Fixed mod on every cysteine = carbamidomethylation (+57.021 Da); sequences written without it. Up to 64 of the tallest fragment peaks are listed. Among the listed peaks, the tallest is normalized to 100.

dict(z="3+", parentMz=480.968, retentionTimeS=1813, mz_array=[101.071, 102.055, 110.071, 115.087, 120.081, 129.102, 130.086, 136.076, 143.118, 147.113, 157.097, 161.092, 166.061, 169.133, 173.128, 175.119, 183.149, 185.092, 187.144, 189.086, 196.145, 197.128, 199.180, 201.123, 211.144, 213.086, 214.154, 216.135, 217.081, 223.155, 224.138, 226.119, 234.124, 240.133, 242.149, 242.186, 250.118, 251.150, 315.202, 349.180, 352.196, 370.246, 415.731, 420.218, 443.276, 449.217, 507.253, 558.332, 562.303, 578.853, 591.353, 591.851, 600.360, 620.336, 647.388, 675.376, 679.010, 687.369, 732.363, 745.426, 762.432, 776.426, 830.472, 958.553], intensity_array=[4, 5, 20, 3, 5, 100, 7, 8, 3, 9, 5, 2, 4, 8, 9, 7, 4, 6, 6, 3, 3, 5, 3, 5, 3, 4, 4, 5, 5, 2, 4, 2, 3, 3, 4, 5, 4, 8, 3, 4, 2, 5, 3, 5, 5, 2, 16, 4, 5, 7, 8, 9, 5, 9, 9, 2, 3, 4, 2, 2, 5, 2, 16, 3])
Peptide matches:
1. IKQIKPLLSASSR (prob. 99%)
Mods: none
Cleavages seen: 10 of 12
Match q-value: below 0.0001
Protein: E3 ubiquitin-protein ligase HUWE1 (HUWE1, Q7Z6Z7)
Protein's organism: Homo sapiens
Order taken from the database: P6-L7
Peaks accounted for: 101.071: imm(Q); 175.119: y1; 242.186: b2; 349.180: y3; 370.246: b3; 420.218: y4; 443.276: y12+++; 507.253: y5; 591.353: y11-H2O++; 591.851: y11-NH3++; 600.360: y11++; 620.336: y6; 830.472: y8; 958.553: y9

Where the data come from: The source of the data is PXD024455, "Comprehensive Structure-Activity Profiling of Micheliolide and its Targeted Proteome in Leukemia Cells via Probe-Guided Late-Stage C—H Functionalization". Source species: Homo sapiens. Conditions of this sample: strain: M9-ENL1; material: cell lysate; extract: neutravidin pull-down with biotinylated micheliolide probe. Protease for the digest: trypsin. Setup: Q Exactive Plus, HCD.